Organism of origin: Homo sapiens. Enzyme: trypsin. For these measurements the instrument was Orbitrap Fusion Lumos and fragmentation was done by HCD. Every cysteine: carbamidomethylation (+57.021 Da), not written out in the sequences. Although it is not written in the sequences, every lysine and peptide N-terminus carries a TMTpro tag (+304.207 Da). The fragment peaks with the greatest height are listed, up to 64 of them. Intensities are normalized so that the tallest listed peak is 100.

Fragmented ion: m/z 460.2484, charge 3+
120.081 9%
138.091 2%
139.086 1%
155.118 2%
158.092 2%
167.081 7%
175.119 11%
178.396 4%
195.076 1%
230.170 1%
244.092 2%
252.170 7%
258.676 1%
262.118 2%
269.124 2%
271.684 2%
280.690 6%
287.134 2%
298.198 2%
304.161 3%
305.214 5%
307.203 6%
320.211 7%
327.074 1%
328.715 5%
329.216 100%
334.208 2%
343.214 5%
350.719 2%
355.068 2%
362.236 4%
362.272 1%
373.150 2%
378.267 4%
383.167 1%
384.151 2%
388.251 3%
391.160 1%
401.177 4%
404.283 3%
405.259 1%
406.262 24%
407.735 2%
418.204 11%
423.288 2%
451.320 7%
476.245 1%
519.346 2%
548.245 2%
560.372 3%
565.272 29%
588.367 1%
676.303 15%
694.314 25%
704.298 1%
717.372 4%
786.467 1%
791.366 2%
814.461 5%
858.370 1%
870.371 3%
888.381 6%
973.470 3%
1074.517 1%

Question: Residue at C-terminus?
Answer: R = arginine.

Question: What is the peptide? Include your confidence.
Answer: TLS(-h2o)PEFNER, probability 90%

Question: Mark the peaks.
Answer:
120.08 → imm. F
139.09 → int S(-h2o)P-CO
158.09 → y1-NH3
167.08 → int S(-h2o)P
175.12 → y1
244.09 → int NE
262.12 → int FN
287.13 → y2-NH3
304.16 → y2
305.21 → cleaved tag
373.15 → int EFN-H2O
378.27 → a1
391.16 → int EFN
401.18 → y3-NH3
406.26 → b1
418.20 → y3
519.35 → b2
548.25 → y4-NH3
560.37 → a3
565.27 → y4
588.37 → b3
676.30 → y5-H2O
694.31 → y5
786.47 → a5
791.37 → y6
814.46 → b5
973.47 → y8

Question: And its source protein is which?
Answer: Extended synaptotagmin-1 (ESYT1, Q9BSJ8), residues 1032 to 1040.